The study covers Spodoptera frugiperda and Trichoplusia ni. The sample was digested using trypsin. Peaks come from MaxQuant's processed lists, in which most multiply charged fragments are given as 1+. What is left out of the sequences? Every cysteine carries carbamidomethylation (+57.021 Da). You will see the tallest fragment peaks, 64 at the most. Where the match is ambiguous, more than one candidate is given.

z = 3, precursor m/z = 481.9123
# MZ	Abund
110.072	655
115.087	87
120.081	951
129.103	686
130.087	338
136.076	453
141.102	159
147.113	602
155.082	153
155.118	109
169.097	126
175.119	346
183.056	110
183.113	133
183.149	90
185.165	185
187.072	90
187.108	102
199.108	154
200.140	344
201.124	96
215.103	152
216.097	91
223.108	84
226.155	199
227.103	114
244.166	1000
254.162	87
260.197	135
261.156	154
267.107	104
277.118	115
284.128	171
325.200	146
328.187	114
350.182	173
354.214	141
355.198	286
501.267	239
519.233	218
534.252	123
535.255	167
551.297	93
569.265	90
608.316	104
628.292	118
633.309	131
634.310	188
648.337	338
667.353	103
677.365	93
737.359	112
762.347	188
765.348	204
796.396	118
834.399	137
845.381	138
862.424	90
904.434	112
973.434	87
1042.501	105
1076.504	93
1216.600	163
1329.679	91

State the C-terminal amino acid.
That is lysine (K).

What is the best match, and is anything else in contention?
NLRPEGEFEQPK
Reliability: 0.99

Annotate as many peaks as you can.
147.11 -> y1; 244.17 -> y2; 501.27 -> y4; 648.34 -> y5; 834.40 -> y7; 1216.60 -> y10; 1329.68 -> y11; 667.35 -> b6; 796.40 -> b7; 129.10 -> y1-18; 130.09 -> y1-17; 226.16 -> y2-18; 354.21 -> y3-18; 355.20 -> y3-17; 200.14 -> a2; 120.08 -> imm. F

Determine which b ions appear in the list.
b6 and b7.

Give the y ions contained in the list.
y1, y2, y4, y5, y7, y10 and y11.

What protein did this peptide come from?
Titin isoform X2 (LOC118265809, A0A9R0EWM4, Spodoptera frugiperda), residues 1642 to 1653; it is shared, with other genes numbering 2.

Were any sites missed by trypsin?
No.